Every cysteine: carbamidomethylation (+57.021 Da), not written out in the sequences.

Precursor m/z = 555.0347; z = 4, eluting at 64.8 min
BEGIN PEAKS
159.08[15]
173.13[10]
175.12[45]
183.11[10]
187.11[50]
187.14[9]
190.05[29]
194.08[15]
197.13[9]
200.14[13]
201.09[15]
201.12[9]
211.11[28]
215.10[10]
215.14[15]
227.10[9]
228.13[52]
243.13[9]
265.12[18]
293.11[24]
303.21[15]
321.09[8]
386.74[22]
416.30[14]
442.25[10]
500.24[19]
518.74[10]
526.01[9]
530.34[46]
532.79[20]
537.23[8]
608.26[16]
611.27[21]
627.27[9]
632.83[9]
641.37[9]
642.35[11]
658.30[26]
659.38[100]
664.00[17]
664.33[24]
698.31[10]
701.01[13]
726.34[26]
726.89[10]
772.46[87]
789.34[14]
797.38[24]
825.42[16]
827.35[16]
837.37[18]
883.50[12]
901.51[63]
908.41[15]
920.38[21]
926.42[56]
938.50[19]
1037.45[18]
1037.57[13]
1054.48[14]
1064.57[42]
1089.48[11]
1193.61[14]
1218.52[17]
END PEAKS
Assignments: y1 (175.12) | y2 (303.21) | y3 (416.30) | y4 (530.34) | y5 (659.38) | y6 (772.46) | y6++ (386.74) | y7 (901.51) | y8 (1064.57) | y8++ (532.79) | y9 (1193.61) | y10++ (632.83) | y16+++ (664.00) | b2 (228.13) | y5-H2O (641.37) | y5-NH3 (642.35) | y7-H2O (883.50) | y7-H2O++ (442.25) | b2-NH3 (211.11) | a2 (200.14) | internal EA (201.09) | internal EI-CO (215.14) | internal PE (227.10) | internal EI (243.13) | internal EY-CO (265.12) | internal EY (293.11) | internal VERD (500.24) | y16+++ isotope (664.33)
Proposed peptide: VQVERDPEAEYEIENLKR
Match probability: 0.99
Molecular formula: C95H153N27O34 | Monoisotopic mass: 2216.1073 Da | Explained intensity: 56% | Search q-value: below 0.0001 | Protein match: Periplakin (PPL, A0A671V0I1) | Location: 1506-1523 | Order not fixed by the main ion series: V1-Q2, V3-E8

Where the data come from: Taxonomy: Sparus aurata. Recorded for this sample: material: skin mucus; treatment: hypoxia. Digestion: trypsin. Acquisition was done on Q Exactive.